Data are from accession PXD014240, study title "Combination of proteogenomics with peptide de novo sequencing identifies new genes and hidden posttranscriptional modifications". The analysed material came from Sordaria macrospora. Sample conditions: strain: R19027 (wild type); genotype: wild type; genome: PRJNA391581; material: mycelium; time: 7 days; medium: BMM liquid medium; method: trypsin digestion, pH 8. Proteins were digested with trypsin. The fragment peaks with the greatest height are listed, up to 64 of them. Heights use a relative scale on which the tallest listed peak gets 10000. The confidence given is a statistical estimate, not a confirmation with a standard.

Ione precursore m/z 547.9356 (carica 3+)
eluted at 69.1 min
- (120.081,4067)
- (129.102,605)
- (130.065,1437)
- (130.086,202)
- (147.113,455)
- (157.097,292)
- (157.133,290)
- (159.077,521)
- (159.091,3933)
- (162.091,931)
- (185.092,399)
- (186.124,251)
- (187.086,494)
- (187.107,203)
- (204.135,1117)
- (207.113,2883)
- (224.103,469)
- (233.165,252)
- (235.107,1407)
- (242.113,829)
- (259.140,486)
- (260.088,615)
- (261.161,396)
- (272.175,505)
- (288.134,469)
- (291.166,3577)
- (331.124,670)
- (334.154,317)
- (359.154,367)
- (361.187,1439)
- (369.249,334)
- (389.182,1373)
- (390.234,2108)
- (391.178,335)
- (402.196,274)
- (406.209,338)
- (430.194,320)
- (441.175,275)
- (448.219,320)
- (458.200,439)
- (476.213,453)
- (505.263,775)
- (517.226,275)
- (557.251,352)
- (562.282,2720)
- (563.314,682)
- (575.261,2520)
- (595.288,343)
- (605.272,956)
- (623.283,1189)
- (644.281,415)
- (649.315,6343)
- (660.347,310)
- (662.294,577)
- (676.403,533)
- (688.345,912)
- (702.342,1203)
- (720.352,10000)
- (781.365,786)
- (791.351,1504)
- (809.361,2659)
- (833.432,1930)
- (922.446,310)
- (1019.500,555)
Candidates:
1. FSPSGFWIASGDVSGK, firm, 99%
Molecular formula: C76H108N18O23; Monoisotopic mass: 1640.7835 Da; Precursor error: +0.9 ppm; Intensity explained: 84%; Cleavages seen: 12 of 15; Protein: Anaphase-promoting complex subunit 4-like WD40 domain-containing protein (SMACR_06119, A0A8S8ZWC2); Location: 66-81
Assigned peaks: 120.08 -> imm. F, 129.10 -> y1-H2O, 130.09 -> y1-NH3, 147.11 -> y1, 157.10 -> internal-SP-CO, 159.08 -> internal-AS, 159.09 -> imm. W, 185.09 -> internal-SP, 186.12 -> y2-H2O, 187.11 -> y2-NH3, 204.14 -> y2, 207.11 -> a2, 224.10 -> internal-PSG-H2O, 235.11 -> b2, 242.11 -> internal-PSG, 260.09 -> internal-SGD, 291.17 -> y3, 331.12 -> internal-ASGD, 334.15 -> internal-FW, 359.15 -> internal-SGDV, 389.18 -> internal-PSGF, 390.23 -> y4, 391.18 -> internal-GFW, 448.22 -> a5, 458.20 -> b5-H2O, 476.21 -> b5, 505.26 -> y5, 562.28 -> y6, 575.26 -> internal-PSGFW, 595.29 -> a6, 605.27 -> b6-H2O, 623.28 -> b6, 649.32 -> y7, 688.35 -> internal-PSGFWI, 702.34 -> y8-H2O, 720.35 -> y8, 781.37 -> a7, 791.35 -> b7-H2O, 809.36 -> b7, 833.43 -> y9, 922.45 -> b8